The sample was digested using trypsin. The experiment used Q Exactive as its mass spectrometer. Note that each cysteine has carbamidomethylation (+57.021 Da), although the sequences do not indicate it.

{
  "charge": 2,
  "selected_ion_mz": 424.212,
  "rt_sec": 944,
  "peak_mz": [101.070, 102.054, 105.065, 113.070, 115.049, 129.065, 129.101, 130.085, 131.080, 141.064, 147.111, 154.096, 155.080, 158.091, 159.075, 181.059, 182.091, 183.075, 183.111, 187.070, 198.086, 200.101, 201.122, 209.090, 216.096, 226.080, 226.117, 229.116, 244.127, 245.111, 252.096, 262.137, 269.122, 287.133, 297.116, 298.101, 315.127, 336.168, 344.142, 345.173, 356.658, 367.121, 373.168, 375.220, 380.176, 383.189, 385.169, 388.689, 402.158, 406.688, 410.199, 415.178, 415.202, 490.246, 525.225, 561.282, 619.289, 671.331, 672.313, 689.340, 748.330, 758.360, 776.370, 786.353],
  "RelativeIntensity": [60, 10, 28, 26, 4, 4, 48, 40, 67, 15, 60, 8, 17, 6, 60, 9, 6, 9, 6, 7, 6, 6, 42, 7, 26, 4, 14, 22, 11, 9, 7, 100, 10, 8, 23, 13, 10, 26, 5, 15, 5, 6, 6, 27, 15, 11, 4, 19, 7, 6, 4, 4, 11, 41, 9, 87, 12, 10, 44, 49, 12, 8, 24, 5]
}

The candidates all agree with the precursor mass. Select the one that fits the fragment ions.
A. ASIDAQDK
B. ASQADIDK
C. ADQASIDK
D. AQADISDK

B, sequence ASQADIDK. Matches among the b and y ions: 7 for A, 11 for B, 7 for C and 5 for D.

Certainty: 99%
Fragment annotation: y1 147.111, y2 262.137, y3 375.220, y4 490.246, y5 561.282, y6 689.340, y6²⁺ 345.173, y7 776.370, y7²⁺ 388.689, b2 159.075, b3 287.133, y1-H2O 129.101, y1-NH3 130.085, y2-H2O 244.127, y2-NH3 245.111, y6-H2O 671.331, y6-NH3 672.313, y6-H2O²⁺ 336.168, y7-H2O 758.360, y7-NH3²⁺ 380.176, b2-H2O 141.064, b3-H2O 269.122, a2 131.080, prec-H2O²⁺ 415.202, int AD 187.070, int SQ-H2O 198.086, int QA 200.101, int DI-CO 201.122, int SQ 216.096, int DI 229.116, int QAD 315.127, int DID 344.142, int SQAD 402.158, int ADID 415.178, imm Q 101.070